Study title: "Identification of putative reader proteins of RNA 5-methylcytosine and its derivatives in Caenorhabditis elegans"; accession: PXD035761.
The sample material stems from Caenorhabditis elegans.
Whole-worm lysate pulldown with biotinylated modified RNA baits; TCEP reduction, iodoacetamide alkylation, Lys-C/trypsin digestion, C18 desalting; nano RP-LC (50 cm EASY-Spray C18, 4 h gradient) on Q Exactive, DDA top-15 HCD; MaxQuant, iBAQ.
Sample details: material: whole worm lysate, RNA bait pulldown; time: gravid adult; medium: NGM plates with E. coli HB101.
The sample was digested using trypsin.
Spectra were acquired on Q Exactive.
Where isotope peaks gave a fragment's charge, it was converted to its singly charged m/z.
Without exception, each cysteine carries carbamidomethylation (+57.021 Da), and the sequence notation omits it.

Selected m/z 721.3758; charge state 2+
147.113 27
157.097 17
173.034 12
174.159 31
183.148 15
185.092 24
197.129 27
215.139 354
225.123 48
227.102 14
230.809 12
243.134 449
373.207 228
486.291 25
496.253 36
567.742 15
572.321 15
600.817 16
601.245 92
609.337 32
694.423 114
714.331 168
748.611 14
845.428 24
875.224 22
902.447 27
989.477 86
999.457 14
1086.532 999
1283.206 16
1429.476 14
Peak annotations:
mz,ion
147.113,y1
157.097,int(PS-CO)
185.092,int(PS)
215.139,a2
225.123,b2-H2O
227.102,int(PE)
243.134,b2
373.207,y3
486.291,y4
601.245,int(PSGTEE)
845.428,y7
902.447,y8
989.477,y9
1086.532,y10
Peptide: ELIPSGTEEIPEK
Confidence: confident
Modified residues: none; Elemental formula: C63H104N14O24; Monoisotopic mass: 1440.7348 Da; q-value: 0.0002; Source protein: E1 ubiquitin-activating enzyme (uba-1, Q27481); Location: 413-425; Organism: Caenorhabditis elegans; Observed mass: 1440.737 Da; Residues whose order the peaks leave open: E1-L2, T7-E9, P11-E12